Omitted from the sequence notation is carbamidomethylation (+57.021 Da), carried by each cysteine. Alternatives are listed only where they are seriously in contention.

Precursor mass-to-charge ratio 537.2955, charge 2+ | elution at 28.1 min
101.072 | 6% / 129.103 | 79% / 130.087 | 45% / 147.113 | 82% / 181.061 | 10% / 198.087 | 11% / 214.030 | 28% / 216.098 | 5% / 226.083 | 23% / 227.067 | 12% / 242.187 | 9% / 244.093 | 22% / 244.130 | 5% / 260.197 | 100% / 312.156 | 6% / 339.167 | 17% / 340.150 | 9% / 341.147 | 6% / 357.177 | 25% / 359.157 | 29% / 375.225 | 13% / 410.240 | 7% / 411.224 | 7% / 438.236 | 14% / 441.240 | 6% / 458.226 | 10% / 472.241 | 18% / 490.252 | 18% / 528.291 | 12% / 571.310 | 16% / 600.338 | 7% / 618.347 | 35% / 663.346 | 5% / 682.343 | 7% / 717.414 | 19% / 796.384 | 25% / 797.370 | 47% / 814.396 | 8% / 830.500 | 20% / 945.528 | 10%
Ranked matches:
#1 QDLVKDDIK | confident
Mods: none
Molecular formula: C46H80N12O17
Theoretical neutral mass: 1072.5764 Da
Precursor mass error: +0.0 ppm
Share of listed intensity explained: 88%
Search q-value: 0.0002
Source protein: Pyruvate dehydrogenase protein X component, mitochondrial (PDHX, O00330)
Peak labels: 260.197 is y2, 147.113 is y1, 129.103 is y1-H2O, 797.370 is b7-NH3, 130.087 is y1-NH3, 618.347 is y5, 359.157 is int KDD, 357.177 is b3, 796.384 is b7-H2O, 226.083 is b2-H2O, 244.093 is b2, 830.500 is y7, 717.414 is y6, 472.241 is y4-H2O, 490.252 is y4, 339.167 is b3-H2O, 438.236 is b4-H2O, 375.225 is y3, 528.291 is p-H2O++, 227.067 is b2-NH3, 458.226 is int VKDD, 945.528 is y8, 242.187 is y2-H2O, 340.150 is b3-NH3, 814.396 is b7, 682.343 is b6-NH3, 600.338 is y5-H2O, 101.072 is a1, 216.098 is a2, 244.130 is int KD

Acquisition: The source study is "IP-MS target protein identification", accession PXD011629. Conditions of this sample: material: SDS-PAGE gel band of immunoprecipitate; treatment: immunoprecipitation with monoclonal antibody; extract: antibody pull-down, in-gel digest. The digest was prepared with trypsin. Precursor fragmentation: HCD.